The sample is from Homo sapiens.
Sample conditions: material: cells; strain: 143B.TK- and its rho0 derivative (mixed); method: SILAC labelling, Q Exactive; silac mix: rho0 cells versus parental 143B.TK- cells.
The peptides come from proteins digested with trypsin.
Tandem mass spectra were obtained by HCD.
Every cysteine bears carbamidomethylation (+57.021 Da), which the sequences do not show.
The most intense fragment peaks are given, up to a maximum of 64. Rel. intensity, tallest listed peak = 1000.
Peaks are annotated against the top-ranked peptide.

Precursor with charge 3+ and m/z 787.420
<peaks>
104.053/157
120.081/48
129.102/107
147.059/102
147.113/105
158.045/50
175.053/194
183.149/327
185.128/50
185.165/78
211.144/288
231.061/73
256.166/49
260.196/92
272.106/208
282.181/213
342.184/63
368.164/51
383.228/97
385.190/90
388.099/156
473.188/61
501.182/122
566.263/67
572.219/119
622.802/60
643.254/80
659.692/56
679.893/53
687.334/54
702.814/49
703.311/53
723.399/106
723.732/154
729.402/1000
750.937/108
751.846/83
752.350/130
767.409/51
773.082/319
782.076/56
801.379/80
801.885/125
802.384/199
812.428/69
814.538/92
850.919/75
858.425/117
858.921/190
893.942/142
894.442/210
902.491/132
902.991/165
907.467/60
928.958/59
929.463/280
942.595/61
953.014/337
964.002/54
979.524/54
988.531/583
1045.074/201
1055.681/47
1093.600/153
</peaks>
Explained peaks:
* 104.053 = M immonium
* 129.102 = y1-H2O
* 147.059 = a1
* 147.113 = y1
* 175.053 = b1
* 260.196 = y2
* 272.106 = b2
* 282.181 = internal PLA
* 383.228 = internal PLAT
* 385.190 = b3
* 729.402 = y20³⁺
* 750.937 = y13²⁺
* 814.538 = y7
* 902.491 = y16²⁺
* 902.991 = y16²⁺ isotope
* 942.595 = y8
* 953.014 = y17²⁺
* 979.524 = y18-H2O²⁺
* 988.531 = y18²⁺
* 1045.074 = y19²⁺
* 1055.681 = y9
* 1093.600 = y20²⁺
Assignment: (+43.01)-MPLATSTDHGHNLQTVQLLIK
Probability: 0.99
Next best: n/a
Modified residues: carbamylation on the N-terminus | Theoretical neutral mass: 2359.2318 Da | Share of listed intensity explained: 48% | Protein match: Spectrin beta chain, non-erythrocytic 1 (SPTBN1, Q01082) | Protein's organism: Homo sapiens | Precursor neutral mass: 2359.238 Da | Order taken from the database: S6-D8, H9-N12, T15-L19